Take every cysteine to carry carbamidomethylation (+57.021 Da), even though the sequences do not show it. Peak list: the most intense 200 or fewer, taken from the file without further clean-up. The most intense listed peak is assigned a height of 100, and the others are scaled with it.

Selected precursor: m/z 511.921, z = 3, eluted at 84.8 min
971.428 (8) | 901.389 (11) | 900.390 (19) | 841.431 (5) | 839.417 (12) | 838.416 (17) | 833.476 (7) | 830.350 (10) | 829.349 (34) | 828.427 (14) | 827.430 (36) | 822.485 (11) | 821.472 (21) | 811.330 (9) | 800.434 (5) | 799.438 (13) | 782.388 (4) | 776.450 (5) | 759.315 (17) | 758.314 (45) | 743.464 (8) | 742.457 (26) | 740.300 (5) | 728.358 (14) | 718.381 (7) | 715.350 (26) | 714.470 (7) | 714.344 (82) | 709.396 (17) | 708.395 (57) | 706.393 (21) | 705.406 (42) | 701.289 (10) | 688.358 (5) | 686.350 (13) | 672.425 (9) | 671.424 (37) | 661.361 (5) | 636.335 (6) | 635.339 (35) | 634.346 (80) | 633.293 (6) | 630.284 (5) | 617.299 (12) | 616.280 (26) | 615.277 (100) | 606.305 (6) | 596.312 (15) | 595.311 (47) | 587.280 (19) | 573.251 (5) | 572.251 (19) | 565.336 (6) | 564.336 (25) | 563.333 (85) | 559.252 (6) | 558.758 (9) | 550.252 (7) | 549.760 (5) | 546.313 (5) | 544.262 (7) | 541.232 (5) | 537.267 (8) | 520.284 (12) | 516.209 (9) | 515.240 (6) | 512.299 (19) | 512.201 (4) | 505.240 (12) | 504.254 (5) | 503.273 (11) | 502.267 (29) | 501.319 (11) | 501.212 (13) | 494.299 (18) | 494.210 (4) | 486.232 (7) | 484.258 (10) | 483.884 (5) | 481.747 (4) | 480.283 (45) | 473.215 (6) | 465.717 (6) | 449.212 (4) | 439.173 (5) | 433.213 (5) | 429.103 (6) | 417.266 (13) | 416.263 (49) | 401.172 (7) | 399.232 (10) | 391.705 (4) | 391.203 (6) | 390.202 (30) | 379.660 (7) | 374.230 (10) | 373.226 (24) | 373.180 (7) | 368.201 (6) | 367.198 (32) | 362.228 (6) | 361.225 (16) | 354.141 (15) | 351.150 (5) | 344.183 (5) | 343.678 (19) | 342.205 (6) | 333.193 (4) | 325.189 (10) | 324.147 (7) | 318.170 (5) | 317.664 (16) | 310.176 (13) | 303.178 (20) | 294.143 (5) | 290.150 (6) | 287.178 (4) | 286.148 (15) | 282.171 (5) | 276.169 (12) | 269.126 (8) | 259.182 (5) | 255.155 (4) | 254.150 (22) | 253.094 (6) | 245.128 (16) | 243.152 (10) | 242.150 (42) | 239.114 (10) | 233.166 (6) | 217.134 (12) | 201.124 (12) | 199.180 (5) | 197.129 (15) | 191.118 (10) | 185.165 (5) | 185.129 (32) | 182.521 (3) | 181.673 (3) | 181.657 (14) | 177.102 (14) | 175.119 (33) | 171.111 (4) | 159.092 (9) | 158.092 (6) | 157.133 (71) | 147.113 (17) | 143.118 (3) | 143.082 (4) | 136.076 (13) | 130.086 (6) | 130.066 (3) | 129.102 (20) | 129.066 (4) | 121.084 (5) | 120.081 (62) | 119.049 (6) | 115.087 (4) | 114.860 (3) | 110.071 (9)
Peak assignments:
mz,ion
175.119,y1 +R
303.178,y2 +Q
416.263,y3 +L
563.333,y4 +F
282.171,y4^2
705.406,y6 +AA
776.450,y7 +A
833.476,y8 +G
239.114,b2 +TH
354.141,b3 +D
501.212,b4 +F
572.251,b5 +A
701.289,b6 +E
351.150,b6^2
758.314,b7 +G
379.660,b7^2
829.349,b8 +A
900.390,b9 +A
971.428,b10 +A
158.092,y1-NH3
286.148,y2-NH3
399.232,y3-NH3
546.313,y4-NH3
740.300,b7-H2O
811.330,b8-H2O
473.215,a4
290.150,internal AAF
110.071,immonium H
120.081,immonium F
121.084,immonium F iso1
417.266,y3 iso1
564.336,y4 iso1
565.336,y4 iso2
573.251,b5 iso1
759.315,b7 iso1
830.350,b8 iso1
901.389,b9 iso1
Candidates: {"THDFAEGAAAFLQR": "99%"}
Chemical formula: C68H100N20O21
Source protein: Probable enoyl-CoA hydratase EchA11 (Enoyl hydrase) (Unsaturated acyl-CoA hydratase) (Crotonase) (echA11, O06541)

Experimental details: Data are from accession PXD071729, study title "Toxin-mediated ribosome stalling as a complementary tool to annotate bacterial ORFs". The sample was prepared from Mycobacterium tuberculosis H37Rv. Protein digestion was performed with trypsin. Spectra were acquired on Orbitrap Eclipse.